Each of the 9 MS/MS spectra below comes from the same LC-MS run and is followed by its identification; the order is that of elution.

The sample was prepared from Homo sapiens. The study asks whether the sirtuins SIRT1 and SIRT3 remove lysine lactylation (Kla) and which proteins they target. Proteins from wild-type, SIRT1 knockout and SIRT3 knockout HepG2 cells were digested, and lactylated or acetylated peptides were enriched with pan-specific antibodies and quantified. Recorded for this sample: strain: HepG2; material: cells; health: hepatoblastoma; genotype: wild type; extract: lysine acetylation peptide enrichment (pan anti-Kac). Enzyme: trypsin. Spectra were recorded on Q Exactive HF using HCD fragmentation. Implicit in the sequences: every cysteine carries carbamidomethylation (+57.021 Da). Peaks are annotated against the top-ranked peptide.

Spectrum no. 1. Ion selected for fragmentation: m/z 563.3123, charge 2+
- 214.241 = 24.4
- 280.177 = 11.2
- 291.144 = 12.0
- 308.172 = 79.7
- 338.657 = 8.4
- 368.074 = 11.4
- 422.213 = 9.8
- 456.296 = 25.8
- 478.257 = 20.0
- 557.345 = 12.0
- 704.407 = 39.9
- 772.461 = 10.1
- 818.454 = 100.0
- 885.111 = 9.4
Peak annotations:
456.296	y4+
557.345	y5+
704.407	y6+
818.454	y7+
478.257	y8++
308.172	b2+
422.213	b3+
291.144	b2-NH3+
280.177	a2+
Putative IDs:
- K(ac)HNFTPLAR (prob. 98%)
Calculated monoisotopic mass: 1124.6091 Da
Precursor mass error: +0.9 ppm
Matched intensity: 83%
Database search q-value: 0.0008
Organism: Homo sapiens

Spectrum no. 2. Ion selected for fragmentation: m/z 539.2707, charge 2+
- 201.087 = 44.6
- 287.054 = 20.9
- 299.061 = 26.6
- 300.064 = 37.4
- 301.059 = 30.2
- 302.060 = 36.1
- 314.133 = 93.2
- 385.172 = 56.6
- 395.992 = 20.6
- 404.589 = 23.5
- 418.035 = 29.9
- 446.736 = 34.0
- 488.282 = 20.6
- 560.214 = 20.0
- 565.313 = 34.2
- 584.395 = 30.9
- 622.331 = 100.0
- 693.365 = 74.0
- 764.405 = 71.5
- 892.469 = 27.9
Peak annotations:
565.313	y4+
622.331	y5+
693.365	y6+
764.405	y7+
314.133	b3+
385.172	b4+
201.087	internal AE
Putative IDs:
- (ac)-AAEAAGGK(ac)YR (prob. 90%)
Calculated monoisotopic mass: 1076.5251 Da
Precursor mass error: +1.6 ppm
Matched intensity: 57%
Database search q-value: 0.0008
Organism: Homo sapiens

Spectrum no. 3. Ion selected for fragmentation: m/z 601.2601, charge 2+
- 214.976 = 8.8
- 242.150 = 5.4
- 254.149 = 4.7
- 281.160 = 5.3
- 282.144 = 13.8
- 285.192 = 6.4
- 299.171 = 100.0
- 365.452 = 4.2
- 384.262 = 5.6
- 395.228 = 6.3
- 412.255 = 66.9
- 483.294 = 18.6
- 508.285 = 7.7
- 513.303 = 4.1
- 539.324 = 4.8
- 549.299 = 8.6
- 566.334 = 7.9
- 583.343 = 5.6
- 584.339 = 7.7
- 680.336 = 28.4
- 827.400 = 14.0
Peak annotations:
508.285	y3+
680.336	y5+
827.400	y6+
Putative IDs:
- GDDSFGDK(ac)YR (prob. 90%)
Calculated monoisotopic mass: 1200.5047 Da
Precursor mass error: +0.8 ppm
Matched intensity: 15%
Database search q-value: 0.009
Organism: Homo sapiens

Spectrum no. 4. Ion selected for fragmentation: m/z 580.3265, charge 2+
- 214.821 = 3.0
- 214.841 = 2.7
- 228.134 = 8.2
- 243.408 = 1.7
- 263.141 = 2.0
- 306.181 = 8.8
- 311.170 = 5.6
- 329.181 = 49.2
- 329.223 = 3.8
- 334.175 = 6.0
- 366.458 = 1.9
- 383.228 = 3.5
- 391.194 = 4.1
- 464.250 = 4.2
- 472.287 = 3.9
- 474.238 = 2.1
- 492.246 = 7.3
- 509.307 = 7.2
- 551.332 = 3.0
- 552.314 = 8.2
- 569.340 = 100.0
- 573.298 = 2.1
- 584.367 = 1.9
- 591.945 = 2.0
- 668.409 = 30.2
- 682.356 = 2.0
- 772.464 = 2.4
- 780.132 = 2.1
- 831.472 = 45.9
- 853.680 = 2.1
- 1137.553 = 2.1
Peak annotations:
472.287	y4+
569.340	y5+
668.409	y6+
831.472	y7+
329.181	b3+
492.246	b4+
551.332	y5-H2O+
552.314	y5-NH3+
311.170	b3-H2O+
474.238	b4-H2O+
573.298	b5-H2O+
464.250	a4+
228.134	internal GK(ac)
263.141	internal YV
306.181	internal K(ac)Y-CO
334.175	internal K(ac)Y
391.194	internal GK(ac)Y
Putative IDs:
- TGK(ac)YVPPSLR (prob. 90%)
Calculated monoisotopic mass: 1158.6397 Da
Precursor mass error: -1.1 ppm
Matched intensity: 88%
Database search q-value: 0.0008
Organism: Homo sapiens

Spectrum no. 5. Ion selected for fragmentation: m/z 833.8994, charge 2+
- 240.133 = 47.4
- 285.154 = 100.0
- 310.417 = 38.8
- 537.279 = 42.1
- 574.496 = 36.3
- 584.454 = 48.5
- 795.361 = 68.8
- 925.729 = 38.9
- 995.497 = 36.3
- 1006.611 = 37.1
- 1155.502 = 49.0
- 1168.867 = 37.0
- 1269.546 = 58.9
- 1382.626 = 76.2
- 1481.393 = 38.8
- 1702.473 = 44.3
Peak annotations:
537.279	y4+
795.361	y6+
1155.502	y9+
1269.546	y10+
1382.626	y11+
285.154	b2+
Putative IDs:
- K(ac)NINCSIEESFQR (prob. 98%)
Calculated monoisotopic mass: 1665.7781 Da
Precursor mass error: +3.7 ppm
Matched intensity: 49%
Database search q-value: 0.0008
Organism: Homo sapiens

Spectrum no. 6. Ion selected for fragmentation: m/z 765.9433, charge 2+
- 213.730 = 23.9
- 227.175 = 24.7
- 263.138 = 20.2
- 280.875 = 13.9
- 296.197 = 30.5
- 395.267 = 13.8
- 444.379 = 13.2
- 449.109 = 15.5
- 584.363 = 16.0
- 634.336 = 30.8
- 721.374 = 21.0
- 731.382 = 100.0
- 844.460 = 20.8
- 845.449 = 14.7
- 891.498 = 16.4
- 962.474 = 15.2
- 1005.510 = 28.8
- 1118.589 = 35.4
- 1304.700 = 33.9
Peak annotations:
634.336	y6+
721.374	y7+
1005.510	y9+
1118.589	y10+
1304.700	y12+
227.175	b2+
296.197	b3-H2O+
395.267	b4-H2O+
Putative IDs:
- LISVLNK(ac)STGEVTK (prob. 90%)
Calculated monoisotopic mass: 1529.8665 Da
Precursor mass error: +3.6 ppm
Matched intensity: 45%
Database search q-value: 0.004
Organism: Homo sapiens

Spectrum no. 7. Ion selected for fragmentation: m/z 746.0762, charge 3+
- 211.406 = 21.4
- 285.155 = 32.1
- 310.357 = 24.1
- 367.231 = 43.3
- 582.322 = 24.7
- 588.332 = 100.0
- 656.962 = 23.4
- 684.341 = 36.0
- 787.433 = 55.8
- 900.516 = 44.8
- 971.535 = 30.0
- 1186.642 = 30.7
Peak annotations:
588.332	y6+
787.433	y8+
900.516	y9+
971.535	y10+
1186.642	y12+
285.155	b3+
684.341	b7+
367.231	internal PVK(ac)
582.322	internal PVK(ac)SQ
Putative IDs:
- VQGAWAAPVK(ac)SQAIAQPATTAK (prob. 90%)
Calculated monoisotopic mass: 2235.2012 Da
Precursor mass error: +2.5 ppm
Matched intensity: 85%
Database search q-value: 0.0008
Organism: Homo sapiens

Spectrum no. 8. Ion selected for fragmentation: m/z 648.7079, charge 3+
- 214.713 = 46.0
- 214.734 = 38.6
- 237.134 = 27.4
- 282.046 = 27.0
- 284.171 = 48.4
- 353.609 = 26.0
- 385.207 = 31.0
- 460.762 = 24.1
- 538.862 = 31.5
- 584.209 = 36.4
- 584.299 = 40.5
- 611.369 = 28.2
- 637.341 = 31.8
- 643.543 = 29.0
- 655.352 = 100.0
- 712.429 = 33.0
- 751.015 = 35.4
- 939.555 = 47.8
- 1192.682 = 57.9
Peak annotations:
284.171	y2+
712.429	y6+
939.555	y8+
1192.682	y11+
237.134	b2+
655.352	b6+
637.341	b6-H2O+
Putative IDs:
- HVFLTGPPGVGK(ac)TTLIHK (prob. 90%)
Calculated monoisotopic mass: 1943.0993 Da
Precursor mass error: +1.3 ppm
Matched intensity: 47%
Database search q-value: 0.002
Organism: Homo sapiens

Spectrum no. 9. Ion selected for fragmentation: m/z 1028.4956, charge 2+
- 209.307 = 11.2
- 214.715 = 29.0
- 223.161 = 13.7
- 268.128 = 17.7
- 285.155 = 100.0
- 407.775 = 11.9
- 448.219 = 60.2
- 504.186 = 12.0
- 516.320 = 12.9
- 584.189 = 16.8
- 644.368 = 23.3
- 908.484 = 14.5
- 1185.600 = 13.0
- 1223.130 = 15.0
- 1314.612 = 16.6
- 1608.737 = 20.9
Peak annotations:
516.320	y4+
644.368	y6+
908.484	y8+
1314.612	y12+
1608.737	y14+
285.155	b2+
448.219	b3+
268.128	b2-NH3+
Putative IDs:
- NK(ac)YFFGEGYTYGAQLQK (prob. 85%)
Calculated monoisotopic mass: 2054.9738 Da
Precursor mass error: +1.4 ppm
Matched intensity: 68%
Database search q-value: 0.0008
Organism: Homo sapiens